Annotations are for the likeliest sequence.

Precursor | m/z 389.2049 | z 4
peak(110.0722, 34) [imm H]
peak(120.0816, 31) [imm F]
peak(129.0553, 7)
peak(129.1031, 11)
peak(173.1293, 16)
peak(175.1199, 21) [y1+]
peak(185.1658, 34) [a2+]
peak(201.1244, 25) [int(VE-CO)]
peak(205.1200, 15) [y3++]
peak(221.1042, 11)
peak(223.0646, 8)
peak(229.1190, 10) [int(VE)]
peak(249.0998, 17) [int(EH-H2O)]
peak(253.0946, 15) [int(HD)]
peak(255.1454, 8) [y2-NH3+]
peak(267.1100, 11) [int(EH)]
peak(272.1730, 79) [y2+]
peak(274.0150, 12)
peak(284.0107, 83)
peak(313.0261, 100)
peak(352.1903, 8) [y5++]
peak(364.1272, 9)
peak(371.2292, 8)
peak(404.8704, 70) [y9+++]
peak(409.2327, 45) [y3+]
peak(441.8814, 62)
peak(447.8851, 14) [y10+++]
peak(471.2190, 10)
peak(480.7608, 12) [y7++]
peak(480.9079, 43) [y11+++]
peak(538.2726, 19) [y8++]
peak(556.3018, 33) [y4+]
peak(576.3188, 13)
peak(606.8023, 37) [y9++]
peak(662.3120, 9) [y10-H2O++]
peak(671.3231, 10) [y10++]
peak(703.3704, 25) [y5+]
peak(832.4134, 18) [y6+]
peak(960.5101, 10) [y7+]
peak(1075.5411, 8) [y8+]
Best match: LVEHDKEFFHPR
Estimated confidence: 0.99
Modified residues: none
Calculated monoisotopic mass: 1552.7787 Da
Backbone bonds with an ion: 11 of 11
Organism: Homo sapiens
Stretches of unproven order: none

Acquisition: Sample organism: Homo sapiens. Fragmented by HCD.